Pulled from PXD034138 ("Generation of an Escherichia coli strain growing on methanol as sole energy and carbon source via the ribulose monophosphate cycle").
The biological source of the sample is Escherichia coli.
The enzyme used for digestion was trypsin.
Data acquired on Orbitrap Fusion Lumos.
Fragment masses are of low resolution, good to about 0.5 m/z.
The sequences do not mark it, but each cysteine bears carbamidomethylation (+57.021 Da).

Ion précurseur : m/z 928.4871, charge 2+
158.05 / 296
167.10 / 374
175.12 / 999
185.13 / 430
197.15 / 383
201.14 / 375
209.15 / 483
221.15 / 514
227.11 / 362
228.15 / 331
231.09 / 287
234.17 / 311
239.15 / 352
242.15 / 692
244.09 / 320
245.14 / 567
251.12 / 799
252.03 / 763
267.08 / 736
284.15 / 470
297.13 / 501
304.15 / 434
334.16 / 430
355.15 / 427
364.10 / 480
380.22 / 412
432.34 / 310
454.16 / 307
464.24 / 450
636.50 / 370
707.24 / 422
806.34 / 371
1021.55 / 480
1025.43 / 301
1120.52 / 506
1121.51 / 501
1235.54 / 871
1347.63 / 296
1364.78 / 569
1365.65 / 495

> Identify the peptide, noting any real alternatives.
AGLLHEDVNTVAGFGLSR
How sure: confident

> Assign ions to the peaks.
158.05 is y_1-NH3, 175.12 is y_1, 242.15 is b_3, 355.15 is b_4, 432.34 is y_4, 454.16 is y_9(2+), 464.24 is a_5, 636.50 is y_6, 707.24 is y_7, 806.34 is y_8, 1021.55 is y_10, 1120.52 is y_11, 1235.54 is y_12, 1347.63 is y_13-NH3, 1364.78 is y_13, 1365.65 is y_13 M+1

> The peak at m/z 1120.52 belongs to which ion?
The ion y_11 accounts for m/z 1120.52: the last 11 residues (VNTVAGFGLSR), charge 1+.

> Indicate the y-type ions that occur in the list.
y1, y4, y6, y7, y8, y9, y10, y11, y12 and y13.

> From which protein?
Phosphogluconate dehydratase (edd, P0ADF7), residues 363 to 380.

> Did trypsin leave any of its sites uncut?
Missed sites: 0.